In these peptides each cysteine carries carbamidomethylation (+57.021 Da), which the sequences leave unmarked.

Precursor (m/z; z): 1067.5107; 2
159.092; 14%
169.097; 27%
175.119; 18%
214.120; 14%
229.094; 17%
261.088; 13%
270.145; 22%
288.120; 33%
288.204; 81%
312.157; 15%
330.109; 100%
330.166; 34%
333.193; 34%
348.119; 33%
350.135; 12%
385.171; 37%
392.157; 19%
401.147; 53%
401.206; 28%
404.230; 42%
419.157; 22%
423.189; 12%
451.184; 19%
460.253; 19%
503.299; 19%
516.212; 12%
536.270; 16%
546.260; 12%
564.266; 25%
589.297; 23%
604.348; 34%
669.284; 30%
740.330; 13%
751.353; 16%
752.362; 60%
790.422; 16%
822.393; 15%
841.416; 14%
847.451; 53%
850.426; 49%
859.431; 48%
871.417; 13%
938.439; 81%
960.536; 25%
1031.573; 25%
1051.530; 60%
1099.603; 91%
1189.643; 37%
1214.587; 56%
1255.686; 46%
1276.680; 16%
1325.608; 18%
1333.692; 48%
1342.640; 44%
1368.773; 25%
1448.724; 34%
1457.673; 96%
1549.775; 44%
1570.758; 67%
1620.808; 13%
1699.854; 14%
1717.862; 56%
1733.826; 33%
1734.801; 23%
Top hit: ITDAYLDQYLWYEGDLR
Confidence: confident
Molecular formula: C99H140N22O31
Calculated mass: 2133.0055 Da
Neutral mass: 2133.007 Da
Residues the ladder does not order: I1-D3, G14-D15
Interpreted peaks:
| m/z | ion |
|---|---|
| 159.092 | imm. W |
| 175.119 | y(1) |
| 288.120 | internal TDA |
| 288.204 | y(2) |
| 312.157 | b(3)-H2O |
| 330.166 | b(3) |
| 350.135 | internal DAY |
| 401.206 | b(4) |
| 451.184 | internal TDAY |
| 460.253 | y(4) |
| 536.270 | a(5) |
| 546.260 | b(5)-H2O |
| 564.266 | b(5) |
| 589.297 | y(5) |
| 752.362 | y(6) |
| 938.439 | y(7) |
| 1051.530 | y(8) |
| 1214.587 | y(9) |
| 1325.608 | y(10)-NH3 |
| 1342.640 | y(10) |
| 1457.673 | y(11) |
| 1570.758 | y(12) |
| 1733.826 | y(13) |

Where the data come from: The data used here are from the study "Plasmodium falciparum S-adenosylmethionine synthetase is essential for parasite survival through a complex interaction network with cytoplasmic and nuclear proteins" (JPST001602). Conditions of this sample: organism: Plasmodium falciparum; strain: NF54; extract: streptavidin pull-down of biotinylated proteins; method: nanoLC-MS/MS Orbitrap Exploris 480 DDA positive mode. Digested with trypsin. Fragmentation: HCD.